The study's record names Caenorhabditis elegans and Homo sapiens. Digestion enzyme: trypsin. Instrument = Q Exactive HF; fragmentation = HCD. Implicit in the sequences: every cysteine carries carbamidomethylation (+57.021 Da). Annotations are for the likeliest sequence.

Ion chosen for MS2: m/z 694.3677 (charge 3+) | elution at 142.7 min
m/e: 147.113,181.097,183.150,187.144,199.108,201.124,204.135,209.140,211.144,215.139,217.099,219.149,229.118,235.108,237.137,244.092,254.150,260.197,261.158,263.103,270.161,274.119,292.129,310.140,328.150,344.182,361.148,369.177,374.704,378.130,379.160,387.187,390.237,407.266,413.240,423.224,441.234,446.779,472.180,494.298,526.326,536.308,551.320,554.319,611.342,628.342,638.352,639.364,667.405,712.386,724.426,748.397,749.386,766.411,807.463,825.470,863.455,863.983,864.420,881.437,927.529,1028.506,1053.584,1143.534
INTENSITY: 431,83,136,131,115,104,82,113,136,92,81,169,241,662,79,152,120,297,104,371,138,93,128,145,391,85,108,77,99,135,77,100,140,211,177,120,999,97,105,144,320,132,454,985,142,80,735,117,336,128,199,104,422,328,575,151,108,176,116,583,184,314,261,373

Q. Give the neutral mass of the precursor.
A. First m/z − 1.00728, then × 3: 2080.081 Da.

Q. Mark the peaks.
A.
- 147.11: y1
- 181.10: int(PT-H2O)
- 183.15: a2
- 187.14: int(TI-CO)
- 199.11: int(PT)
- 201.12: int(ID-CO)
- 204.14: y3++
- 211.14: b2
- 215.14: int(TI)
- 217.10: int(SF-H2O)
- 229.12: int(ID)
- 235.11: int(SF)
- 244.09: int(DQ)
- 260.20: y2
- 261.16: int(FL)
- 263.10: int(DF)
- 274.12: int(GSF-H2O)
- 292.13: int(GSF)
- 310.14: int(PTE-H2O)
- 328.15: int(PTE)
- 344.18: int(TEL)
- 374.70: y7-H2O++
- 378.13: int(DFD)
- 379.16: int(SGSF)
- 387.19: int(GTID)
- 390.24: y3-NH3
- 407.27: y3
- 413.24: a4
- 423.22: b4-H2O
- 441.23: b4
- 494.30: y4
- 526.33: a5
- 536.31: b5-H2O
- 551.32: y5
- 554.32: b5
- 611.34: int(PTELIG)
- 638.35: y6
- 667.41: b6
- 724.43: b7
- 748.40: y7-H2O
- 749.39: y7-NH3
- 766.41: y7
- 807.46: b8-H2O
- 825.47: b8
- 881.44: y8
- 1028.51: y9
- 1053.58: b10
- 1143.53: y10

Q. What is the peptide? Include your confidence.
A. IPTELIGTIDFDQSGSFLK, 0.99

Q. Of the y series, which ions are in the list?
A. y1, y2, y3, y4, y5, y6, y7, y8, y9 and y10.

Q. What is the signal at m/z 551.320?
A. m/z 551.320 is due to y5, that is, the last 5 residues (GSFLK), charge 1+.

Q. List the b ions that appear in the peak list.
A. b2, b4, b5, b6, b7, b8 and b10.